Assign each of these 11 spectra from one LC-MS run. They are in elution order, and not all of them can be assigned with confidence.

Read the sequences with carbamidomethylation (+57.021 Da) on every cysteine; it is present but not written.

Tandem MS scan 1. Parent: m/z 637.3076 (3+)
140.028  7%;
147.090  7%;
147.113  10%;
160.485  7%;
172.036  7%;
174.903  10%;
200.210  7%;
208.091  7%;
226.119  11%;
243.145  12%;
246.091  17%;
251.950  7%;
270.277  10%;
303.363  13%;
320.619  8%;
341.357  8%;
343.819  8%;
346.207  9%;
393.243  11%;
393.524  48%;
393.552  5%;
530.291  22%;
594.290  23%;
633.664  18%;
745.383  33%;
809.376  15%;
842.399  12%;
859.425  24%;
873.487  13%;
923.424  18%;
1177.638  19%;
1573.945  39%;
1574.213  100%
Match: MNNKPSTTLNSQTM[Oxidation]AQK [probable, 90%]
Mods: oxidation on M14
Intensity explained: 30%
Peak identities: 147.113 -> y1, 246.091 -> b2, 346.207 -> y3, 530.291 -> y5-CH4SO, 594.290 -> y5, 745.383 -> y7-CH4SO, 809.376 -> y7, 859.425 -> y8-CH4SO, 923.424 -> y8

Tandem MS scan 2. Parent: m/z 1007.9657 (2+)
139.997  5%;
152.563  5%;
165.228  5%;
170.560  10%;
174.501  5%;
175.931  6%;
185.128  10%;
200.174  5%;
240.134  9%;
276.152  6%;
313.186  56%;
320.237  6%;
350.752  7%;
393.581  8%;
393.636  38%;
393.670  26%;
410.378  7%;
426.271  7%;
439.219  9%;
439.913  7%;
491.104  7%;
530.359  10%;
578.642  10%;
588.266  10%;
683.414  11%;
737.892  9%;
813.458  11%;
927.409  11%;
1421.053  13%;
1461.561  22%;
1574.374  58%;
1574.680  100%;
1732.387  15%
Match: IAQIKEEM[Oxidation]EASNSEYEK [secure, 99%]
Mods: oxidation on M8
Intensity explained: 25%
Peak identities: 185.128 -> b2, 276.152 -> y2, 313.186 -> b3, 426.271 -> b4, 439.219 -> y3, 683.414 -> b6, 927.409 -> y8, 1461.561 -> y12

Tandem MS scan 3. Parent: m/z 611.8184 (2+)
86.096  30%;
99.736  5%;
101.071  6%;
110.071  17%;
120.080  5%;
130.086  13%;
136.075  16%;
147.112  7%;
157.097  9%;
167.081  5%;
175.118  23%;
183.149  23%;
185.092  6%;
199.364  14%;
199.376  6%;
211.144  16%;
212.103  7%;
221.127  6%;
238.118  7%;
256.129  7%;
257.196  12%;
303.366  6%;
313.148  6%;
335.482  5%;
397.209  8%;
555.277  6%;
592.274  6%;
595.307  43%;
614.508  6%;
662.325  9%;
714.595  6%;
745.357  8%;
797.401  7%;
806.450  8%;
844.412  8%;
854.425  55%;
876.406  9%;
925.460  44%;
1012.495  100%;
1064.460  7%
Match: LPSAGTTPTYSK [secure, 99%]
Mods: none
Intensity explained: 70%
Peak identities: 86.096 -> immonium L/I, 130.086 -> y1-NH3, 136.075 -> immonium Y, 147.112 -> y1, 157.097 -> PS-CO internal, 167.081 -> PS-H2O internal, 183.149 -> a2, 185.092 -> PS internal, 211.144 -> b2, 238.118 -> PSA-H2O internal, 256.129 -> PSA internal, 313.148 -> PSAG internal, 397.209 -> y3, 555.277 -> y11^2, 595.307 -> y5, 797.401 -> y7, 854.425 -> y8, 925.460 -> y9, 1012.495 -> y10

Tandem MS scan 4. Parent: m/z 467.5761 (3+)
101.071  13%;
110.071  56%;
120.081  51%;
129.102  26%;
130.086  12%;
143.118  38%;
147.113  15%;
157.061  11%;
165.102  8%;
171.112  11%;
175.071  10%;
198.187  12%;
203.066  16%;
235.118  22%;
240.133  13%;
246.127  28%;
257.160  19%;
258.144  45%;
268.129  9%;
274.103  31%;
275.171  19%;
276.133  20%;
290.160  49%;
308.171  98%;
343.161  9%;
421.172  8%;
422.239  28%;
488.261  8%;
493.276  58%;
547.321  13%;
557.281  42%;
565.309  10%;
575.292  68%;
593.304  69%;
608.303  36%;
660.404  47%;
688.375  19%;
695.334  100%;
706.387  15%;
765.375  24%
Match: GIHPTSISDAFQK [secure, 99%]
Mods: none
Intensity explained: 82%
Peak identities: 101.071 -> immonium Q, 110.071 -> immonium H, 120.081 -> immonium F, 129.102 -> y1-H2O, 130.086 -> y1-NH3, 143.118 -> a2, 147.113 -> y1, 171.112 -> b2, 175.071 -> SD-CO internal, 203.066 -> SD internal, 235.118 -> HP internal, 257.160 -> y2-H2O, 258.144 -> y2-NH3, 274.103 -> SDA internal, 275.171 -> y2, 276.133 -> FQ internal, 290.160 -> b3-H2O, 308.171 -> b3, 421.172 -> SDAF internal, 422.239 -> y3, 488.261 -> b5-H2O, 493.276 -> y4, 565.309 -> a6, 575.292 -> b6-H2O, 593.304 -> b6, 608.303 -> y5, 688.375 -> b7-H2O, 695.334 -> y6, 706.387 -> b7

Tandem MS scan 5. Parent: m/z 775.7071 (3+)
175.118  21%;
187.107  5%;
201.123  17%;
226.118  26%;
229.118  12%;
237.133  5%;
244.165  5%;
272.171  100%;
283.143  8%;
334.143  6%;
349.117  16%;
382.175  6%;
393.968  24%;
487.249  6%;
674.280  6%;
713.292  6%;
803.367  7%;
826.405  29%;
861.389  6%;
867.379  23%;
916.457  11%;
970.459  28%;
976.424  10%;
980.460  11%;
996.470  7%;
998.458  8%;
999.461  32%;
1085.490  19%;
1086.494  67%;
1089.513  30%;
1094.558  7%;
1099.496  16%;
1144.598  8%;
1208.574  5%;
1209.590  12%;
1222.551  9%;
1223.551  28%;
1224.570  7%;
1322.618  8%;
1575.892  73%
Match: SVM[Oxidation]PGGEPQITLEGSPVENDPR [probable, 90%]
Mods: oxidation on M3
Intensity explained: 31%
Peak identities: 175.118 -> y1, 187.107 -> b2, 272.171 -> y2, 334.143 -> b3, 674.280 -> b7, 826.405 -> y7, 970.459 -> y9, 1099.496 -> y10, 1209.590 -> b12-NH3

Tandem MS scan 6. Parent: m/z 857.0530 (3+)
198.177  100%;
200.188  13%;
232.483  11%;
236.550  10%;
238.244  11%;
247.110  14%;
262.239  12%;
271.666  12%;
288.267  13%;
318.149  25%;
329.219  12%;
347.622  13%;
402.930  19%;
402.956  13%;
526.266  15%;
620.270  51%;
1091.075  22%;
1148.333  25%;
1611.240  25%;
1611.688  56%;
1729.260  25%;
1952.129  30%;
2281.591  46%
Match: M[Oxidation]VALEDQAVLGVQTACSCPSCEK [uncertain, 60%]; alternatively something else [uncertain, 40%]
Peak identities: 247.110 -> b2, 318.149 -> b3, 620.270 -> y5

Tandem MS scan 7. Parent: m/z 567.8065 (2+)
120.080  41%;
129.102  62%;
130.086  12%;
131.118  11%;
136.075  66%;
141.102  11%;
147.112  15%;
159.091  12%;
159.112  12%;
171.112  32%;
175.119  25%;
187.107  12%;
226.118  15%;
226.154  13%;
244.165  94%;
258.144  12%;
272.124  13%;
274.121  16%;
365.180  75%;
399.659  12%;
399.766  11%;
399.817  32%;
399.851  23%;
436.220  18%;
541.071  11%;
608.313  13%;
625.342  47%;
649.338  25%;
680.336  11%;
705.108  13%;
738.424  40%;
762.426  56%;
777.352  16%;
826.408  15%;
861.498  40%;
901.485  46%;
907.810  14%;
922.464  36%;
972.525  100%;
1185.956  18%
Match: ICVLGVGGFGR [probable, 90%]
Mods: only the fixed ones
Intensity explained: 18%
Peak identities: 120.080 -> immonium F, 175.119 -> y1, 274.121 -> b2, 649.338 -> y7, 762.426 -> y8, 861.498 -> y9

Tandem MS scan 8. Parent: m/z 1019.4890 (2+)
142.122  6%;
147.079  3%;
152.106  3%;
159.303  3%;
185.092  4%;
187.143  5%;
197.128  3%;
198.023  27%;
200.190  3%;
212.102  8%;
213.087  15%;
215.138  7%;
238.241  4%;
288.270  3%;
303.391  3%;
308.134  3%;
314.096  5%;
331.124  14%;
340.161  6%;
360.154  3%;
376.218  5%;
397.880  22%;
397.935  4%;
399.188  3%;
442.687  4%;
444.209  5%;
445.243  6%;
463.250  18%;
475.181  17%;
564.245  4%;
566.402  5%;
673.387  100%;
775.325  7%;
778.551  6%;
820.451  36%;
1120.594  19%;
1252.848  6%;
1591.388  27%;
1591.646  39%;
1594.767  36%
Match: LTNDPDFDTAQFPLSTQK [probable, 90%]
Mods: none
Intensity explained: 59%
Peak identities: 185.092 -> DP-CO internal, 187.143 -> a2, 197.128 -> b2-H2O, 213.087 -> DP internal, 215.138 -> b2, 331.124 -> TND internal, 360.154 -> PDF internal, 376.218 -> y3, 444.209 -> b4, 445.243 -> y4-H2O, 463.250 -> y4, 475.181 -> DPDF internal, 673.387 -> y6, 820.451 -> y7, 1120.594 -> y10, 1594.767 -> y14

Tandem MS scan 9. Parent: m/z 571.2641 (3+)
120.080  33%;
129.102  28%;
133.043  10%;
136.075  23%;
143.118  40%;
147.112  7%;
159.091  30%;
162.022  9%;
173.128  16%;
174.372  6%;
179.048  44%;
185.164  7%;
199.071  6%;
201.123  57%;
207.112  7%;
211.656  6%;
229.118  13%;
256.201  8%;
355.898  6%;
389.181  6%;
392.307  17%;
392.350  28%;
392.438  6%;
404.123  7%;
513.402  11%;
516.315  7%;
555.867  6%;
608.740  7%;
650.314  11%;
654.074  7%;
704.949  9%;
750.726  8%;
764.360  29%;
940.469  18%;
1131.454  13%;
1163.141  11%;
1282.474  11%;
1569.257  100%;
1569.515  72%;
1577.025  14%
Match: DLESFNELNCELTK [probable, 90%]
Mods: only the fixed ones
Intensity explained: 25%
Peak identities: 120.080 -> immonium F, 129.102 -> y1-H2O, 133.043 -> immonium C(cam), 147.112 -> y1, 201.123 -> a2, 229.118 -> b2, 650.314 -> y5, 764.360 -> y6

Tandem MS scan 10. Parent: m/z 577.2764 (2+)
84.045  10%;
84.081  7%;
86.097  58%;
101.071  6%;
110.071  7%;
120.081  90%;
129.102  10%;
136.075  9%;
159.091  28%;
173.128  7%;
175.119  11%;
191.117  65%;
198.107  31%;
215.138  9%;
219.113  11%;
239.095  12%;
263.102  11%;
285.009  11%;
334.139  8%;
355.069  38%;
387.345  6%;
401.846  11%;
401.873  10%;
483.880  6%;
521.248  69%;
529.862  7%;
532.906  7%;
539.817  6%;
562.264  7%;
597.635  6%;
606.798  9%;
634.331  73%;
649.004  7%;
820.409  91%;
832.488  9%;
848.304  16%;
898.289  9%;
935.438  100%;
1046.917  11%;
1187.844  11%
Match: AFDWLSQMR [secure, 99%]
Mods: none
Intensity explained: 70%
Peak identities: 84.045 -> immonium Q-NH3, 86.097 -> immonium L/I, 101.071 -> immonium Q, 120.081 -> immonium F, 159.091 -> immonium W, 175.119 -> y1, 191.117 -> a2, 219.113 -> b2, 263.102 -> FD internal, 334.139 -> b3, 521.248 -> y4, 562.264 -> FDWL internal, 634.331 -> y5, 820.409 -> y6, 935.438 -> y7

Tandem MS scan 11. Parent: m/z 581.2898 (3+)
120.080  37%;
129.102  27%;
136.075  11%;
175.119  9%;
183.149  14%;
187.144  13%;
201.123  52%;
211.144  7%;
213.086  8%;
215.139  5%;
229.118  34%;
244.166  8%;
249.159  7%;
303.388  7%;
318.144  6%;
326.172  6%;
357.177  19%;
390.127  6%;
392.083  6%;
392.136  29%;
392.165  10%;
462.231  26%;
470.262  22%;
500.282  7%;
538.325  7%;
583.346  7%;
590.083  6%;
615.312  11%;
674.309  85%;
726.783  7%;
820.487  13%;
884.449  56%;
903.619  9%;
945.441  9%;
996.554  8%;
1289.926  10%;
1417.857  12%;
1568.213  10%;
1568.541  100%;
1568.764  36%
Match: IPDLPDLDTFDVPER [probable, 90%]
Mods: none
Intensity explained: 12%
Peak identities: 120.080 -> immonium F, 175.119 -> y1, 183.149 -> a2, 211.144 -> b2, 326.172 -> b3, 500.282 -> y4, 615.312 -> y5
Looks chimeric with: LDQLIYIPLPDEASR, charge 3, m/z 581.65; its peaks: 229.118 -> b2, 357.177 -> b3, 462.231 -> y4, 470.262 -> b4, 583.346 -> b5, 674.309 -> y6, 884.449 -> y8

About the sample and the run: Sampled organism(s): Schistosoma mansoni. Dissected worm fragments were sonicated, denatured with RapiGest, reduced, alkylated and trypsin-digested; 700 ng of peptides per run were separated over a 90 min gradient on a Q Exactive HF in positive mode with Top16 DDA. Sample conditions: material: esophageal fragment of adult worm; time: adult, 45 days after mouse infection. enzyme=trypsin. Mass spectrometer used: Q Exactive HF.